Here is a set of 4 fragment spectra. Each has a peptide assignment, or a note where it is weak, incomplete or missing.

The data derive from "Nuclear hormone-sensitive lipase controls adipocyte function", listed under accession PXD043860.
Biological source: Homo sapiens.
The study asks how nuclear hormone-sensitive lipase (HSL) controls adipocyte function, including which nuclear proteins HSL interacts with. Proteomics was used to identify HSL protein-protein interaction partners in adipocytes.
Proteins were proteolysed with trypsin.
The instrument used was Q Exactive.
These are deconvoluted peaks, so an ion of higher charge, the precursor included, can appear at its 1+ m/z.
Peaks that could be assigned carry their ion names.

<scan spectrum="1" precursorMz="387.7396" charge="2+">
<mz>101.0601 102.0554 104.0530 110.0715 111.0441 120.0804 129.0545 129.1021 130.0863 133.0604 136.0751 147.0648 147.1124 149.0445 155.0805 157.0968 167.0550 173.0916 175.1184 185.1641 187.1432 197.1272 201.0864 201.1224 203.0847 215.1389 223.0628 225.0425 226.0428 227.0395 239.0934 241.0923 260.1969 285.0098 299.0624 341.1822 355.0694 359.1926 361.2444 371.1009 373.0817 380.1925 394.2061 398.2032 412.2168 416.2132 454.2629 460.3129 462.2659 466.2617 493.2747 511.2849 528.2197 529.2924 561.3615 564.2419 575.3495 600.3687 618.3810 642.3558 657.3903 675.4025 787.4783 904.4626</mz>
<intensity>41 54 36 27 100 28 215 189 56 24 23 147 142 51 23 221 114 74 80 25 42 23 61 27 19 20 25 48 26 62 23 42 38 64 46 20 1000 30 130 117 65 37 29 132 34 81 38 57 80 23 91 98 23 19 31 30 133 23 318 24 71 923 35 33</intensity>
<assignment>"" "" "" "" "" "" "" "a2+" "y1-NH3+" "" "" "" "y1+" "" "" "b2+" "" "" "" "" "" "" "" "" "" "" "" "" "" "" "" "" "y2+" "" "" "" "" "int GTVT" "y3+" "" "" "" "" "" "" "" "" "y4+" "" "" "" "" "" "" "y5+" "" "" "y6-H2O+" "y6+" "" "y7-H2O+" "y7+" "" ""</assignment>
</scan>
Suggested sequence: VGGTVTIK - 99%
Share of listed intensity explained: 37%
Cleavage: one end was not made by the enzyme

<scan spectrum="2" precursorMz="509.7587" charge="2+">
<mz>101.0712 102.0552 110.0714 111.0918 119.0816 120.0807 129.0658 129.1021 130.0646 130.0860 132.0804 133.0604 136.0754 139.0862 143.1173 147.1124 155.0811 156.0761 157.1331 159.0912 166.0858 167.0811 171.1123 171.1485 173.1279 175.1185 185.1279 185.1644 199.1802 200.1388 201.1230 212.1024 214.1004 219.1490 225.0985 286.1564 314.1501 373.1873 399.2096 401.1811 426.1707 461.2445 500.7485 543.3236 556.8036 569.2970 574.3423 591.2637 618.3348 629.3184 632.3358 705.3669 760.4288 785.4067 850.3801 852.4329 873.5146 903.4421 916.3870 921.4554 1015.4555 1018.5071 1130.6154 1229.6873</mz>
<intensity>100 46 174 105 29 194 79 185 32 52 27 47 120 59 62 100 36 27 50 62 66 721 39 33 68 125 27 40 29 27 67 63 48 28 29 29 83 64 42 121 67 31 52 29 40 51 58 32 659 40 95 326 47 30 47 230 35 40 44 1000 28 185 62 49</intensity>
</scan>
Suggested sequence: no confident match

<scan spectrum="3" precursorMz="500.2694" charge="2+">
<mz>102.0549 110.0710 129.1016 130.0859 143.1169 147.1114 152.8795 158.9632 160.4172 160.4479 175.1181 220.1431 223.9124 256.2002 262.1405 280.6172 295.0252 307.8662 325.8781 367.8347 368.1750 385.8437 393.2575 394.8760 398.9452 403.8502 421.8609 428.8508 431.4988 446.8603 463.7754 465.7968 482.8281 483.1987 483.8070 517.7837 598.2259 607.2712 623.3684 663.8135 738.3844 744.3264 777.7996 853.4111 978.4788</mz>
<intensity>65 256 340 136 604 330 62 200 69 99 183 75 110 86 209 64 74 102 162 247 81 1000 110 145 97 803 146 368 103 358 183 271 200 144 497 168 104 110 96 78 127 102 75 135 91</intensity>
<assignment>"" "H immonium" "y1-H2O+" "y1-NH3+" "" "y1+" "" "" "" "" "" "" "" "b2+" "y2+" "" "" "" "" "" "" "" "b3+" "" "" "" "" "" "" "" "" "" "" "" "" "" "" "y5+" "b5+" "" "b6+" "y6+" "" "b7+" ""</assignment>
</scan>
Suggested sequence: LK(+14.02)HMVDDK - 90%
Share of listed intensity explained: 22%

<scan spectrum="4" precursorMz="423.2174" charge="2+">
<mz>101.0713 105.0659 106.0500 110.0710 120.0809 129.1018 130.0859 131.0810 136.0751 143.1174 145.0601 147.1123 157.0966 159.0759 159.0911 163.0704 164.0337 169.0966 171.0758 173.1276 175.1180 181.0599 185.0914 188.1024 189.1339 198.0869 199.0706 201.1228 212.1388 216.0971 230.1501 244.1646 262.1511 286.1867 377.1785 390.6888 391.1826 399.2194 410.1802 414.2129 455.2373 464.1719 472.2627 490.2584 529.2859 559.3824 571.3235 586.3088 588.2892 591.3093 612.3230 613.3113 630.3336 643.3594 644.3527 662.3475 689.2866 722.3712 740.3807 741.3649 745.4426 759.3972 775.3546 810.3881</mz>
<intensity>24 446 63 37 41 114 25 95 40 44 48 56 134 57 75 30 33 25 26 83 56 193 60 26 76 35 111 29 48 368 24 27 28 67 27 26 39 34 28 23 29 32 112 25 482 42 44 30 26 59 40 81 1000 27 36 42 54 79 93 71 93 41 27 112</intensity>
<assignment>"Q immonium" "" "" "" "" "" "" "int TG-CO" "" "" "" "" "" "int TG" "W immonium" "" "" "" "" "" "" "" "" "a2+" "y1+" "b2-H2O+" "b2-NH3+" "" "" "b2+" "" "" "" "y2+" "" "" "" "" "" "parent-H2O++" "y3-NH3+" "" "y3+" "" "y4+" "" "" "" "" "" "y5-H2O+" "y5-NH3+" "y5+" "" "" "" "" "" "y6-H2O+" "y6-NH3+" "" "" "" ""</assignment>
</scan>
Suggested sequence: SQTGWPR(+14.02) - 90%
Share of listed intensity explained: 52%